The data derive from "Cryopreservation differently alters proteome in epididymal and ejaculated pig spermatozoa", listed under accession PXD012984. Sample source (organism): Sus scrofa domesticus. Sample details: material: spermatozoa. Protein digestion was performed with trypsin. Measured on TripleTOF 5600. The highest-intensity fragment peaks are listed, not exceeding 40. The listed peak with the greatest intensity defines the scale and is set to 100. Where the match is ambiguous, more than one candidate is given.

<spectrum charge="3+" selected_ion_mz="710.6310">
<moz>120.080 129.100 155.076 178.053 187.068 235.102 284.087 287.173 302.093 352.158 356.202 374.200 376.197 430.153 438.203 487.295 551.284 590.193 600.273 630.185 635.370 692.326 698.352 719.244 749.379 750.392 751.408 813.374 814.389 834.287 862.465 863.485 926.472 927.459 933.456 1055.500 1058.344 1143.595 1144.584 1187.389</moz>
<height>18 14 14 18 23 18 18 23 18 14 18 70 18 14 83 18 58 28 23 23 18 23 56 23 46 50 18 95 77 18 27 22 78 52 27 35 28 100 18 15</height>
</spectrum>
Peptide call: GEDQC[Carbamidomethyl]QDNQELDFISGM[Oxidation]K - 99%
Mods: carbamidomethylation on C5 and oxidation on M17; Error: +1.6 ppm; Bond coverage: 10 of 17; Protein: A-kinase anchoring protein 4 (AKAP4, A0A286ZWH7); Protein positions: 680-697; Residues the ladder does not order: G1-E2, Q6-Q9, S15-K18
Peak identities:
- 438.203: y4
- 551.284: y5
- 698.352: y6
- 813.374: y7
- 926.472: y8
- 1055.500: y9
- 187.068: b2
- 302.093: b3
- 430.153: b4
- 590.193: b5
- 129.100: y1-18
- 374.200: y4-64
- 749.379: y7-64
- 862.465: y8-64
- 284.087: b3-18
- 1058.344: b9-17
- 1187.389: b10-17
- 120.080: imm F